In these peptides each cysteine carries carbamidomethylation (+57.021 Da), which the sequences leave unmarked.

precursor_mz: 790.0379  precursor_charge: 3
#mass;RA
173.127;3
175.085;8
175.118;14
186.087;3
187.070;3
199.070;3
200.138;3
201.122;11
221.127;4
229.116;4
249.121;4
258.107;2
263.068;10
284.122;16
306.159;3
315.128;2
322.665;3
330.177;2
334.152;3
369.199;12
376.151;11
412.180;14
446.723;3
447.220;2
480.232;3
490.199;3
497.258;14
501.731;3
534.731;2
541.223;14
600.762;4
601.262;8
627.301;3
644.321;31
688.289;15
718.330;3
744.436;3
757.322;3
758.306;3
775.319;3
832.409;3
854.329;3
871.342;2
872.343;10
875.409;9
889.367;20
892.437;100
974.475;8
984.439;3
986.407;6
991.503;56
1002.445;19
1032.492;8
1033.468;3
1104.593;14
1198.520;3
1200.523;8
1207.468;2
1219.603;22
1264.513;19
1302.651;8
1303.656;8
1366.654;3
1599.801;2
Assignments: 175.118 (y1+), 369.199 (y3+), 497.258 (y4+), 644.321 (y5+), 322.665 (y5++), 892.437 (y7+), 446.723 (y7++), 991.503 (y8+), 1104.593 (y9+), 1219.603 (y10+), 1366.654 (y11+), 284.122 (b3+), 412.180 (b4+), 541.223 (b5+), 688.289 (b6+), 775.319 (b7+), 889.367 (b8+), 1002.445 (b9+), 1264.513 (b11+), 480.232 (y4-NH3+), 627.301 (y5-NH3+), 875.409 (y7-NH3+), 974.475 (y8-NH3+), 1302.651 (y11-CH4SO+), 871.342 (b8-H2O+), 872.343 (b8-NH3+), 984.439 (b9-H2O+), 173.127 (int(VT-CO)), 186.087 (int(QG)), 187.070 (int(GE)), 201.122 (int(VT)), 221.127 (int(TF-CO)), 229.116 (int(DL)), 249.121 (int(TF)), 258.107 (int(EQ)), 263.068 (int(M[Oxidation]D)), 315.128 (int(GEQ)), 376.151 (int(LM[Oxidation]D)), 1303.656 (y11-CH4SO+ 13C)
Suggested sequence: PGEQEFSNLM[Oxidation]DLVTFFQGHR 0.99
Modifications: oxidation on M10; Elemental formula: C105H154N28O33S; Calculated mass: 2367.0954 Da; Share of listed intensity explained: 85%; Cleavages seen: 15 of 19; Protein match: SH2 domain-containing protein (MEDL_4658, A0A8S3PZY1); Location: 267-286; Taxon: Mytilus edulis; Residues the ladder does not order: P1-E3, T14-F15, G18-H19

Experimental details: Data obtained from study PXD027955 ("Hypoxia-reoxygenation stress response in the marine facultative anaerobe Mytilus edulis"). Species: Mytilus edulis. Experimental condition: material: digestive gland mitochondria; extract: phosphoprotein enrichment; treatment: hypoxia-reoxygenation (10 min anoxia, 15 min reoxygenation). Digested with trypsin. MS used: Q Exactive.